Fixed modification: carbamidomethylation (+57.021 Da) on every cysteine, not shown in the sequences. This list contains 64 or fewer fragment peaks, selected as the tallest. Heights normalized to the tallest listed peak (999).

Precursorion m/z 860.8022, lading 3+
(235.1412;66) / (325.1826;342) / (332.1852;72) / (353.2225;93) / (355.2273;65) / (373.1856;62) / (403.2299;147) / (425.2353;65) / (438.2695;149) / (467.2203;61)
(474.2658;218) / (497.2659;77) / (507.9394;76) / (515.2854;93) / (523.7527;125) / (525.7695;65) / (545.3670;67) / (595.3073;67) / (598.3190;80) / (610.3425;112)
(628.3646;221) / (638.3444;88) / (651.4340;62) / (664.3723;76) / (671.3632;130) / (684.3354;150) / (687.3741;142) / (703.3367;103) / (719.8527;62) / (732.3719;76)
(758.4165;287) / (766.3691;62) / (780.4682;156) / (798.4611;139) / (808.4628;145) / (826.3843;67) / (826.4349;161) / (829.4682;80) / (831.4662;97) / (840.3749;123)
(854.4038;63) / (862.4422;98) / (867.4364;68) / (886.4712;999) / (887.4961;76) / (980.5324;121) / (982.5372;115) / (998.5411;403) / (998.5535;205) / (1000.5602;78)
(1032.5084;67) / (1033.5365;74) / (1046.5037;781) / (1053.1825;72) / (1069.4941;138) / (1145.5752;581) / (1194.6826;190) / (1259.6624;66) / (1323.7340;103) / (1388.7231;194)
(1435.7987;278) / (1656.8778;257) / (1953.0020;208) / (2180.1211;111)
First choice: VTTVNIGLEAPVQIVCGAANVAAGQK
Confidence in the match: confident, 99%
PTMs: only the fixed ones
Formula: C111H190N32O36S
Theoretical neutral mass: 2579.3741 Da
Precursor error: +4.1 ppm
Matched intensity: 54%
Cleavages seen: 14 of 25
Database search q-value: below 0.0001
Organism: Flavobacterium johnsoniae
Assigned peaks:
(235.1412;66) "?" / (325.1826;342) "?" / (332.1852;72) "?" / (353.2225;93) "?" / (355.2273;65) "?" / (373.1856;62) "?" / (403.2299;147) "y4" / (425.2353;65) "?" / (438.2695;149) "PVQI internal" / (467.2203;61) "?"
(474.2658;218) "y5" / (497.2659;77) "b5-H2O" / (507.9394;76) "?" / (515.2854;93) "b5" / (523.7527;125) "y11^2" / (525.7695;65) "?" / (545.3670;67) "?" / (595.3073;67) "?" / (598.3190;80) "?" / (610.3425;112) "?"
(628.3646;221) "b6" / (638.3444;88) "?" / (651.4340;62) "?" / (664.3723;76) "?" / (671.3632;130) "?" / (684.3354;150) "?" / (687.3741;142) "y7" / (703.3367;103) "?" / (719.8527;62) "?" / (732.3719;76) "?"
(758.4165;287) "y8" / (766.3691;62) "?" / (780.4682;156) "b8-H2O" / (798.4611;139) "b8" / (808.4628;145) "?" / (826.3843;67) "?" / (826.4349;161) "?" / (829.4682;80) "y9" / (831.4662;97) "?" / (840.3749;123) "?"
(854.4038;63) "?" / (862.4422;98) "?" / (867.4364;68) "?" / (886.4712;999) "y10" / (887.4961;76) "?" / (980.5324;121) "b10-H2O" / (982.5372;115) "?" / (998.5411;403) "?" / (998.5535;205) "b10" / (1000.5602;78) "?"
(1032.5084;67) "?" / (1033.5365;74) "y21^2" / (1046.5037;781) "y11" / (1053.1825;72) "?" / (1069.4941;138) "?" / (1145.5752;581) "y12" / (1194.6826;190) "b12" / (1259.6624;66) "?" / (1323.7340;103) "?" / (1388.7231;194) "?"
(1435.7987;278) "b14" / (1656.8778;257) "?" / (1953.0020;208) "y20" / (2180.1211;111) "y22"

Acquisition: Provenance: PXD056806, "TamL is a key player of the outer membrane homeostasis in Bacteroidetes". Material from Flavobacterium johnsoniae was analysed. Recorded for this sample: medium: CYE medium. Enzyme: trypsin. The instrument in this experiment was timsTOF Pro.